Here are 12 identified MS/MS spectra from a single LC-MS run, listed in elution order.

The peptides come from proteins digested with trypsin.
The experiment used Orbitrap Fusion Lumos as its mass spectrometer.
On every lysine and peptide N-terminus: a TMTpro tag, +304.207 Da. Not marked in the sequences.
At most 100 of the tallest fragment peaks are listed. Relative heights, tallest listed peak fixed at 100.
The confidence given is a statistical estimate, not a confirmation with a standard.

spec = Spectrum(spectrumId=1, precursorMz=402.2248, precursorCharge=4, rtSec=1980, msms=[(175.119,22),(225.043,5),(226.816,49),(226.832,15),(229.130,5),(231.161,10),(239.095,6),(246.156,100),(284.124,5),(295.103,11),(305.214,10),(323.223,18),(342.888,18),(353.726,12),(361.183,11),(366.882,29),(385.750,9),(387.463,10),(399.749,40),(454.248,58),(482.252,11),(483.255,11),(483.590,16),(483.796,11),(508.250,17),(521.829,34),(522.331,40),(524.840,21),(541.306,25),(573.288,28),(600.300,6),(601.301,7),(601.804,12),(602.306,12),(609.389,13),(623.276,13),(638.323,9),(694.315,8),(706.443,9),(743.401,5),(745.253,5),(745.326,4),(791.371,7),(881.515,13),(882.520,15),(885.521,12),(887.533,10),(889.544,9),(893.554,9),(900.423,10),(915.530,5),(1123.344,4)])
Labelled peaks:
246.16 y2
454.25 b9+++
399.75 b4-NH3++
366.88 b7+++
573.29 y10++
541.31 b7-NH3++
175.12 y1
508.25 y4
623.28 y5
483.80 b6-NH3++
361.18 y3
305.21 cleaved tag
231.16 b1++
638.32 PTRPAD internal
694.32 y6
791.37 y7
284.12 PAD internal
229.13 y2-NH3
Best match: RPTRPADFDAR
Estimated probability: 0.99

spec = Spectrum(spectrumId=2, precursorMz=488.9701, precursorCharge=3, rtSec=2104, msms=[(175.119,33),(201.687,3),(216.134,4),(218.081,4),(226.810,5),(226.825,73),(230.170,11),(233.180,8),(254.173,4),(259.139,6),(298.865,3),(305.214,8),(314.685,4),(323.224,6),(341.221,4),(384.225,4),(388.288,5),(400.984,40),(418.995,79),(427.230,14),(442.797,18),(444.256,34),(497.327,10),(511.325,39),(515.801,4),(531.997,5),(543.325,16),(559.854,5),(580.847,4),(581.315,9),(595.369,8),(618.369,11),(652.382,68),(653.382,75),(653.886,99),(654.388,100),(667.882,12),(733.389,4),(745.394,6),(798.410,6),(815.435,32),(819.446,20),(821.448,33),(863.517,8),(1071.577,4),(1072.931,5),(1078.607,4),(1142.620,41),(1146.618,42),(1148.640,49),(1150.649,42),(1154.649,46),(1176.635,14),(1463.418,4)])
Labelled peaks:
511.33 b3++
444.26 y4
175.12 y1
442.80 b2++
427.23 y4-NH3
581.32 y5
305.21 cleaved tag
595.37 b5++
259.14 y2-NH3
559.85 b4++
Best match: FKHPATR
Estimated probability: 0.90

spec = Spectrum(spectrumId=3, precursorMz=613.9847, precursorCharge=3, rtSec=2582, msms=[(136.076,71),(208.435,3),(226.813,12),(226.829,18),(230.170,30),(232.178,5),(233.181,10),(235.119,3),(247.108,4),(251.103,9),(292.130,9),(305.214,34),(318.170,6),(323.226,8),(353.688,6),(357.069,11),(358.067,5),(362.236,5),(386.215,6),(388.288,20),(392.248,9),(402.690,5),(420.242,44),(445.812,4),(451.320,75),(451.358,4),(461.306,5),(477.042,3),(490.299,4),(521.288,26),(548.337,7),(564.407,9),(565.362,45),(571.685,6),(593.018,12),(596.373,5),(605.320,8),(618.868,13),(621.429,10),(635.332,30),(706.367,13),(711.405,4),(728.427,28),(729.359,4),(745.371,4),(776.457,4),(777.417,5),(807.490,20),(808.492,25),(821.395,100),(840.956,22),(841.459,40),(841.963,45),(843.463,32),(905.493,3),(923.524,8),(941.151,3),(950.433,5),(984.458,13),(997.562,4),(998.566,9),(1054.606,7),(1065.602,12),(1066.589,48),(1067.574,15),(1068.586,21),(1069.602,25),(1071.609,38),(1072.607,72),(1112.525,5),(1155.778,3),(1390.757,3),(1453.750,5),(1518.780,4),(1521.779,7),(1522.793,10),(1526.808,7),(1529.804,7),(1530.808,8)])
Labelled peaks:
821.40 b5
451.32 y1
136.08 imm(Y)
565.36 y2
305.21 cleaved tag
635.33 b3
728.43 y3
521.29 b2
984.46 b6
706.37 b4
392.25 b1
548.34 y2-NH3
1112.53 b7
711.41 y3-NH3
Best match: SENADYQYNK
Estimated probability: 0.99

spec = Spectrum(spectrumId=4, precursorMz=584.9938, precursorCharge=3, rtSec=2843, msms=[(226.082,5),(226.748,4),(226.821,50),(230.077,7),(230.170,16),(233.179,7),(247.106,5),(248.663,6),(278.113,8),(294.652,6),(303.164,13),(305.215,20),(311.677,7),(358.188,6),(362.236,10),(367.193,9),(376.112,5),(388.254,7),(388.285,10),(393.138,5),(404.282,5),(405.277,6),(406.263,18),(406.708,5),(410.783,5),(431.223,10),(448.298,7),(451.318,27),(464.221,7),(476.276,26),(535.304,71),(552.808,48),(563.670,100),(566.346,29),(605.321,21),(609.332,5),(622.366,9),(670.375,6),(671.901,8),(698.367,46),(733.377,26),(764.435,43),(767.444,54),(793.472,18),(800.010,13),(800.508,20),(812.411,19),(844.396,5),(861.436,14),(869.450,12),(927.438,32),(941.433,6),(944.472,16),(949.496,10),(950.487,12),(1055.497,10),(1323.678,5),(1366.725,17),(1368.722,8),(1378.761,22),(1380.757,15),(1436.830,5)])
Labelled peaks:
566.35 y2
451.32 y1
733.38 b4
476.28 b2
605.32 b3
305.22 cleaved tag
793.47 y4
861.44 b5
362.24 b1
Best match: GNEQQVNLDK
Estimated probability: 0.99

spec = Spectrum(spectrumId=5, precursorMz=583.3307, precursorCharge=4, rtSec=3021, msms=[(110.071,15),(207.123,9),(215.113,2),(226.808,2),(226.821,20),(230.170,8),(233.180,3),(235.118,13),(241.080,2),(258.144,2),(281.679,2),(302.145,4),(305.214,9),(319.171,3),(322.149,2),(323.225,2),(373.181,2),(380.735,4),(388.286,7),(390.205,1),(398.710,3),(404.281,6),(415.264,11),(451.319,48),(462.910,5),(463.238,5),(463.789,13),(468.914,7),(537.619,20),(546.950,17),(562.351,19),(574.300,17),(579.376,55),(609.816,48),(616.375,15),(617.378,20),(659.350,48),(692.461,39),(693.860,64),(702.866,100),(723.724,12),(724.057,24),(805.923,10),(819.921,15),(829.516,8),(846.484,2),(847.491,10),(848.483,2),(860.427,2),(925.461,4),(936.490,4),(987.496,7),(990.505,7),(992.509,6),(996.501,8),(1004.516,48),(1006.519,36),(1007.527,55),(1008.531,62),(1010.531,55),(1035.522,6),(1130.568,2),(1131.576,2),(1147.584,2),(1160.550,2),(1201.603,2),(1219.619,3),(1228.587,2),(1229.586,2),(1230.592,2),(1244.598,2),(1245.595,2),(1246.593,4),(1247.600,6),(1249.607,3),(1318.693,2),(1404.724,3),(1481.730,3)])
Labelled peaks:
702.87 b10++
693.86 b10-H2O++
579.38 y2
659.35 b9++
451.32 y1
609.82 b8++
692.46 y3
562.35 y2-NH3
574.30 b7++
546.95 b12+++
819.92 b12++
110.07 imm(H)
463.79 y5++
235.12 PH internal
415.26 y4++
305.21 cleaved tag
207.12 PH-CO internal
829.52 y4
404.28 b1
380.74 b4++
1404.72 b10
281.68 y2-NH3++
1147.58 b7
1131.58 b7-NH3 M+1
258.14 AVS internal
1130.57 b7-NH3
1201.60 b8-NH3
322.15 SPH internal
Best match: VAEREEEAVSPHLQK
Estimated probability: 0.99
Probably co-isolated: EDLLASGR/2 at m/z 582.83, with y3 319.17, y4 390.21, y6 616.38, b5 846.48

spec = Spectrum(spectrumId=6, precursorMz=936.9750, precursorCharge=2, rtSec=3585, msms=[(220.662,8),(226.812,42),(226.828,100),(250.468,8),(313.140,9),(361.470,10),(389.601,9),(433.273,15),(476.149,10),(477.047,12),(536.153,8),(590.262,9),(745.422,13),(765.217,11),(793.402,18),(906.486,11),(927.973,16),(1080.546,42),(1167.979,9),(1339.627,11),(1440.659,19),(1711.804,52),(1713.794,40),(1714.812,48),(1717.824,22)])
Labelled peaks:
1080.55 y8
1440.66 y12
793.40 b5
927.97 precursor-H2O++
433.27 b1
1339.63 y11
906.49 b6
Best match: QTSGDLYQMEQIR
Estimated probability: 0.90

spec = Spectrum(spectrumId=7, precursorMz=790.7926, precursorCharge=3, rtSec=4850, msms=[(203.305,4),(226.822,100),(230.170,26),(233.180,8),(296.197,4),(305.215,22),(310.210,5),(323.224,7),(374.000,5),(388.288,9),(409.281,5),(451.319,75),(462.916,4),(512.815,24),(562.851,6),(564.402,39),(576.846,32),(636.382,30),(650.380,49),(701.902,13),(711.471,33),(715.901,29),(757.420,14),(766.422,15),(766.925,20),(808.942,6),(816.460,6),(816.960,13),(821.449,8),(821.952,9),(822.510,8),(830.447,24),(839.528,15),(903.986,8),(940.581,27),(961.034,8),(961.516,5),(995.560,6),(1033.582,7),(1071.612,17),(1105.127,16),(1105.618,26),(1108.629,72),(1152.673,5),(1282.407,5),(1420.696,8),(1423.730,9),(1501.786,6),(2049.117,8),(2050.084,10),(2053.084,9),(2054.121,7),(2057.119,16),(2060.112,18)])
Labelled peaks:
451.32 y1
650.38 b6++
564.40 y2
711.47 y3
576.85 b5++
715.90 b7++
940.58 y5
830.45 b9++
512.82 b4++
305.22 cleaved tag
766.93 b8++ M+1
1071.61 y6
839.53 y4
766.42 b8++
757.42 b8-H2O++
821.95 b9-H2O++ M+1
903.99 b10++
822.51 y4-NH3
821.45 b9-H2O++
1152.67 b5
Best match: GKTEQFMTQFLK
Estimated probability: 0.99

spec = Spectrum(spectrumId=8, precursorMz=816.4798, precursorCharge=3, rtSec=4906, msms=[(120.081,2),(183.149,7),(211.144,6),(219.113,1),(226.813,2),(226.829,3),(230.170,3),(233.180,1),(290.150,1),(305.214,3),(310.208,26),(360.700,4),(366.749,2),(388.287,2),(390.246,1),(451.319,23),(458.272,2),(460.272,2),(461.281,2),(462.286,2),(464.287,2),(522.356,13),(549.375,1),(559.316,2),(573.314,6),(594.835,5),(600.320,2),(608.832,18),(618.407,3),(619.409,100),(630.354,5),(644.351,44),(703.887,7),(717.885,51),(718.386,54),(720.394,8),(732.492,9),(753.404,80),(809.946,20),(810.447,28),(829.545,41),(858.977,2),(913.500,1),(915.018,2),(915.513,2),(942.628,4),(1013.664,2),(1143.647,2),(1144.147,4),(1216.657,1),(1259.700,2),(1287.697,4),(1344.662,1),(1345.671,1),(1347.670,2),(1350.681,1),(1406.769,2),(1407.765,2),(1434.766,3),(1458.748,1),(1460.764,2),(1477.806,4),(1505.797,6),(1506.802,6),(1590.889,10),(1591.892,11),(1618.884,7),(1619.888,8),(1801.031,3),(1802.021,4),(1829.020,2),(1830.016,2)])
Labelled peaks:
619.41 y3
753.40 b12++
718.39 b11++ M+1
717.89 b11++
644.35 b10++
829.55 y5
810.45 b13++ M+1
310.21 y3++
451.32 y1
809.95 b13++
608.83 b9++
522.36 y2
1591.89 a13 M+1
1590.89 a13
732.49 y4
1619.89 b13 M+1
720.39 b4
183.15 PI-CO internal
1618.88 b13
1506.80 b12 M+1
573.31 b8++
211.14 PI internal
1505.80 b12
942.63 y6
1477.81 a12
1287.70 b10
1802.02 a15 M+1
360.70 b4++
1434.77 b11
1801.03 a15
305.21 cleaved tag
1830.02 b15 M+1
120.08 imm(F)
915.51 b15++ M+1
600.32 b9-NH3++
1259.70 a10
1829.02 b15
366.75 y4++
1013.66 y7
1407.77 a11 M+1
1406.77 a11
915.02 b15++
913.50 b6-NH3
219.11 AF internal
1216.66 b9
290.15 AAF internal
Best match: SGRDPISQAAFALPLPAK
Estimated probability: 0.99

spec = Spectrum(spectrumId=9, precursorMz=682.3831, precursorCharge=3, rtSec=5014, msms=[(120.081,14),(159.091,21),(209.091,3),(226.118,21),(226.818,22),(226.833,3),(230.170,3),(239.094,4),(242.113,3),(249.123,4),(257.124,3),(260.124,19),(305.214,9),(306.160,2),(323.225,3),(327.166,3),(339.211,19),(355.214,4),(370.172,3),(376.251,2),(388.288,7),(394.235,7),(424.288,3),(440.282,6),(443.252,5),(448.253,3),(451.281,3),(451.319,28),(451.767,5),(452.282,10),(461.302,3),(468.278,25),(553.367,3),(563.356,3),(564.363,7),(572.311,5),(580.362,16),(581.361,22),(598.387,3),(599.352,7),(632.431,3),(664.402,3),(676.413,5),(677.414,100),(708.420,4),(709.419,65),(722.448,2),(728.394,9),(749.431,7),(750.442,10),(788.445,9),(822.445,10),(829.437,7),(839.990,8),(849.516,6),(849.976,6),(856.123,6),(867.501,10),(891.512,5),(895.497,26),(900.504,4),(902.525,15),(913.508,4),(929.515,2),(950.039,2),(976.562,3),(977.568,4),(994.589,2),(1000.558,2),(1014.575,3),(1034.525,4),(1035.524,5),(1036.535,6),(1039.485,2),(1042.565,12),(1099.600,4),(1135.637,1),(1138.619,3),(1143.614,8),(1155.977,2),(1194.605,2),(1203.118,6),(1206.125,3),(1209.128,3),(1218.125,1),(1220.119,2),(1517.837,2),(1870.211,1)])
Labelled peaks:
677.41 y3
709.42 b3
451.32 y1
895.50 b4
468.28 b1
581.36 b2
226.12 PQ internal
159.09 imm(W)
339.21 y3++
580.36 y2
902.53 y5
120.08 imm(F)
1042.57 b5
867.50 a4
305.21 cleaved tag
788.45 y4-NH3
1143.61 b6
394.24 y4-H2O++
440.28 a1
443.25 y5-NH3++
451.77 y5++
249.12 FT internal
1014.58 a5
563.36 b2-H2O
553.37 a2
327.17 TPQ internal
Best match: YIQWFTPQPEK
Estimated probability: 0.99

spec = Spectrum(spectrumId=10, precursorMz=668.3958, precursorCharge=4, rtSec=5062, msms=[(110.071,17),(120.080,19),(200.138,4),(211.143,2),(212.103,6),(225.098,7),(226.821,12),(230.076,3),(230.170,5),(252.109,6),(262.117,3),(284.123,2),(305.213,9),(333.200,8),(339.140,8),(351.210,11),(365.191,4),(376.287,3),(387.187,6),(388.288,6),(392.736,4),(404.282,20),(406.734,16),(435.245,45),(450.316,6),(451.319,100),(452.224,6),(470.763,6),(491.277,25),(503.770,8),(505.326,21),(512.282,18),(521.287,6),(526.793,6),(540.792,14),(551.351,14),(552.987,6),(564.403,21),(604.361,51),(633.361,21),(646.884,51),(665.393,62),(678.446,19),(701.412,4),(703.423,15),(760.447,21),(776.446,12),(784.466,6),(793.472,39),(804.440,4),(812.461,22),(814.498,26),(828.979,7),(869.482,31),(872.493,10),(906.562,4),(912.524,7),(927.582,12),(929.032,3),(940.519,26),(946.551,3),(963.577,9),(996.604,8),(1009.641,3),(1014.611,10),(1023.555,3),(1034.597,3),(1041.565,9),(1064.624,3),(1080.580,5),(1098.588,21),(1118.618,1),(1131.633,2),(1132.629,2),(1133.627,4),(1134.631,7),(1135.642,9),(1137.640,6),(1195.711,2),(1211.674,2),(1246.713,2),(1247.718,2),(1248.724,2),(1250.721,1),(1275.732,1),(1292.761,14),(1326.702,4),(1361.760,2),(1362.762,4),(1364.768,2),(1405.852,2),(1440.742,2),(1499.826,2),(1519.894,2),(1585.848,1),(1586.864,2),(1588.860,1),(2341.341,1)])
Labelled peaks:
451.32 y1
604.36 b3
646.88 y9++
814.50 b5
940.52 b15++
491.28 b2
760.45 y11++
633.36 b9++
505.33 y6++
120.08 imm(F)
110.07 imm(H)
703.42 y10++
1292.76 y9
927.58 b6
872.49 y13++
1014.61 b7
305.21 cleaved tag
339.14 SHN internal
996.60 b7-H2O
828.98 y12++
225.10 SH internal
252.11 HN internal
452.22 LSHN internal
552.99 y12+++
701.41 b4
365.19 HNL internal
929.03 y14++
1009.64 y6
1519.89 y11
211.14 LP internal
284.12 PAD internal
1405.85 y10
1361.76 b10-NH3
1195.71 y8
1275.73 y9-NH3
Best match: ADLPLLSHNLPADFAALRK
Estimated probability: 0.98

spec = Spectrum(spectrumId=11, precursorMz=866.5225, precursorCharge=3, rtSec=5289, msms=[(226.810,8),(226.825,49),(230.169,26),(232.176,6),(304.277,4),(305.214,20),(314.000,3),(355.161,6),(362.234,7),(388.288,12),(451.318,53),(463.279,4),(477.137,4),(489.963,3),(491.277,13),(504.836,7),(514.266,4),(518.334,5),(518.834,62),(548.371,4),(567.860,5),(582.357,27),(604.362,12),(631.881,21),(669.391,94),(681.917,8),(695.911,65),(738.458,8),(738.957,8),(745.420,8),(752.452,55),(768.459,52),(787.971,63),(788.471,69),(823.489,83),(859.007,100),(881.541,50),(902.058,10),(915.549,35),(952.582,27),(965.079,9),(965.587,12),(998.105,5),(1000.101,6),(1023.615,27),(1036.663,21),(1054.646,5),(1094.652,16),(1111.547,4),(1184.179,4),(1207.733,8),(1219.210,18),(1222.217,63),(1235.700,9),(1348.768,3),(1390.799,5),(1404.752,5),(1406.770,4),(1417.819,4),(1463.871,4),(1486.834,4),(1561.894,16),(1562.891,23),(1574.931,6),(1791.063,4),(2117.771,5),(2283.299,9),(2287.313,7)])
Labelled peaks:
859.01 b11++
669.39 y3
823.49 b10++
788.47 b9++ M+1
695.91 b7++
787.97 b9++
518.83 b4++
752.45 b8++
451.32 y1
768.46 y4
881.54 y5
915.55 b12++
952.58 y6
582.36 y2
1023.62 y7
1562.89 y12 M+1
631.88 b6++
1036.66 b4
305.21 cleaved tag
1561.89 y12
1094.65 y8
491.28 b2
604.36 b3
965.59 b13++ M+1
965.08 b13++
1207.73 y9
362.23 b1
1574.93 b9
355.16 PEQ internal
463.28 a2
Best match: GELKPEQLAAALVSMK
Estimated probability: 0.99

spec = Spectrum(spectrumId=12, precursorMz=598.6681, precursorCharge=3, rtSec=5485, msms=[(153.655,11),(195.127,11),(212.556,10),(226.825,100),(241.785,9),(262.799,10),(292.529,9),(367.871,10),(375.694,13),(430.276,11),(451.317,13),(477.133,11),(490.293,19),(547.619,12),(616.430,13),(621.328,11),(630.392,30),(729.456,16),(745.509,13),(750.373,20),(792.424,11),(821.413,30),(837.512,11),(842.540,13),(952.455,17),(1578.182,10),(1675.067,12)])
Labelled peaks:
821.41 b5
630.39 y6
750.37 b4
490.29 b2
952.46 b6
729.46 y7
842.54 y8
621.33 b3
430.28 y4
Best match: ANMEAMLVSLAIAR
Estimated probability: 0.99